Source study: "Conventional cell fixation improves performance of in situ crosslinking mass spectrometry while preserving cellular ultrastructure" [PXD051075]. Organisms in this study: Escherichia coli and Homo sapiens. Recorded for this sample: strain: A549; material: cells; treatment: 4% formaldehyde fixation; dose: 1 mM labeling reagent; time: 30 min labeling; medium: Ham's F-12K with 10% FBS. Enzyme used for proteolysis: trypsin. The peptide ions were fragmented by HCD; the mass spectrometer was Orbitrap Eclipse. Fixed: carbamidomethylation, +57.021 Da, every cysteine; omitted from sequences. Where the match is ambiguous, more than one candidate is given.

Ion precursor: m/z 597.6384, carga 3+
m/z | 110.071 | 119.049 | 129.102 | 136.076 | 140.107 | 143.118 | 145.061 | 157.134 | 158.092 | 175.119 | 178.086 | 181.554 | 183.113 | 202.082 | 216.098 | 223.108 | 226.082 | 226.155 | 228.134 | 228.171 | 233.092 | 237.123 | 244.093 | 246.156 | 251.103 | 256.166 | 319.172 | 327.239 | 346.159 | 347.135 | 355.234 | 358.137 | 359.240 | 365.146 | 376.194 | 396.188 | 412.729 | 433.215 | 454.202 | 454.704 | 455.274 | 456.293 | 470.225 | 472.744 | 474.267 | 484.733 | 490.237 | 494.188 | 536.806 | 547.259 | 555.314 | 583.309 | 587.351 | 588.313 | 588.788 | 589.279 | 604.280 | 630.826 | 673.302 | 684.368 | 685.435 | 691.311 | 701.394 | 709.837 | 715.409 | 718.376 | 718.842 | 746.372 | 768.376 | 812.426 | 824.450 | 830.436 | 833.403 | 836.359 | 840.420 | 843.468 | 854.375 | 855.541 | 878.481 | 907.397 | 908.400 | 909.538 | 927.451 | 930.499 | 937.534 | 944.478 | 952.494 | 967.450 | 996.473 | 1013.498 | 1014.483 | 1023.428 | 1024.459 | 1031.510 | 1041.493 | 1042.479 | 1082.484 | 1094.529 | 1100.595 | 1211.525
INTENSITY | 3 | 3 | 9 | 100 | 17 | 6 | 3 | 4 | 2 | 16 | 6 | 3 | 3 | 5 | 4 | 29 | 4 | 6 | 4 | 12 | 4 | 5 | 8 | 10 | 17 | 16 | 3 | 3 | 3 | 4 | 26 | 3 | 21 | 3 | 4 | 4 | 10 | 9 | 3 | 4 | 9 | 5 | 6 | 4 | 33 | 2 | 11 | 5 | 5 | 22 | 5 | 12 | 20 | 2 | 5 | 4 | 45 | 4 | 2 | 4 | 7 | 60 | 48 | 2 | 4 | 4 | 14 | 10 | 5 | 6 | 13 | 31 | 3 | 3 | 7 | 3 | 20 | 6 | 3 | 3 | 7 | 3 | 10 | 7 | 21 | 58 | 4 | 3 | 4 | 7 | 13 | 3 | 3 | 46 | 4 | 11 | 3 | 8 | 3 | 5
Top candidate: K(+56.03)AVPKEDIYSGGGGGGSR
Conf.: 0.85
Close rivals: something unlisted (0.15)
Modified residues: propionylation on K1 | Elemental formula: C76H123N23O27 | Intensity explained: 50% | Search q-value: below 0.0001 | Protein's organism: Homo sapiens
Identified fragments: 136.076: immonium Y | 691.311: y(9) | 604.280: y(8) | 223.108: internal-YS-CO | 355.234: b(3) | 547.259: y(7) | 937.534: b(8) | 854.375: y(10) | 251.103: internal-YS | 175.119: y(1) | 256.166: b(2) | 718.842: y(15)(2+) | 824.450: b(7) | 228.171: a(2) | 583.309: internal-PKEDI | 490.237: y(6) | 746.372: internal-PKEDIY | 412.729: b(7)(2+) | 433.215: y(5) | 470.225: internal-PKED | 226.155: internal-PK | 768.376: y(16)(2+) | 202.082: internal-SGG | 1211.525: y(13) | 157.134: a(1) | 376.194: y(4) | 233.092: internal-YS-H2O | 346.159: y(9)(2+) | 365.146: internal-YSGG | 319.172: y(3) | 1082.484: y(12) | 327.239: a(3) | 145.061: internal-SG | 1100.595: b(9) | 909.538: a(8) | 836.359: y(10)-H2O | 673.302: y(9)-H2O | 158.092: y(1)-NH3 | 709.837: y(15)-H2O(2+)